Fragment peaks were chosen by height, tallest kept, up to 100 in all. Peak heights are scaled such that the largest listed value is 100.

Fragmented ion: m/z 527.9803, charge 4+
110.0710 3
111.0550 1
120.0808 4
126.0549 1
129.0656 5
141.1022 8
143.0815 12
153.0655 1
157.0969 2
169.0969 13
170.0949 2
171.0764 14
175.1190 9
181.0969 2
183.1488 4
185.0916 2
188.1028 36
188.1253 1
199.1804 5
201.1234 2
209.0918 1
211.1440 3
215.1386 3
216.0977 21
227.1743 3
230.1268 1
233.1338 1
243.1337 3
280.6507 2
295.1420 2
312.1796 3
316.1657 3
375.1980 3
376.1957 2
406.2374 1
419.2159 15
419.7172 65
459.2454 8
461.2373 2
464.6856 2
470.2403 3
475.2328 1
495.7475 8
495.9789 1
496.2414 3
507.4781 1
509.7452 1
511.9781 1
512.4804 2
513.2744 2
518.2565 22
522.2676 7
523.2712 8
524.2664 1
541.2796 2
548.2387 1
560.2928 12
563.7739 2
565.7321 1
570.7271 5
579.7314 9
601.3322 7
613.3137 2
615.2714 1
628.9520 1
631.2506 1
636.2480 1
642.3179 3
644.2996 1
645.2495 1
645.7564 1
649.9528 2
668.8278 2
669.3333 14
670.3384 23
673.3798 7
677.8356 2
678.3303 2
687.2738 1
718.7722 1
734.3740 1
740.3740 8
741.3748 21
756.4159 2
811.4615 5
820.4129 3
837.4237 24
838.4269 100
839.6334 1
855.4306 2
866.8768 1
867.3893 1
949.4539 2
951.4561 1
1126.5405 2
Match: PSQMEHAM[+15.9949]ETMM[+15.9949]LTFHR
ID confidence: 45%
Alternative assignments: PSQM[+15.9949]EHAMETMM[+15.9949]LTFHR - 40%
Same sequence; the site is what is uncertain.
Protein match: Protein S100-A10 (S100a10, P05943); Organism: Rattus norvegicus; Measured neutral mass: 2107.892 Da
Labelled peaks (best match): 560.2928 y4; 175.1190 y1; 579.7314 b10++; 459.2454 y3; 673.3798 y5; 570.7271 b10-H2O++; 120.0808 Imm-F; 312.1796 y2; 820.4129 y6; 110.0710 Imm-H; 157.0969 a2; 280.6507 y4++; 756.4159 y6-CH4SO; 185.0916 b2; 295.1420 b3-H2O; 464.6856 b8++; 511.9781 precursor-CH4SO++++; 645.7564 b11++ M+1; 718.7722 b12++; 230.1268 y3++; 645.2495 b11++; 636.2480 b11-H2O++; 951.4561 y7

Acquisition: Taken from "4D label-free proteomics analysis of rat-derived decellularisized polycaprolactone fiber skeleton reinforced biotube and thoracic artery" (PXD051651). The specimen is from Rattus norvegicus. Sample details: material: decellularized polycaprolactone fiber reinforced biotube. Peptides were produced with trypsin as the protease. Fragmentation by HCD; spectra measured on Orbitrap Fusion.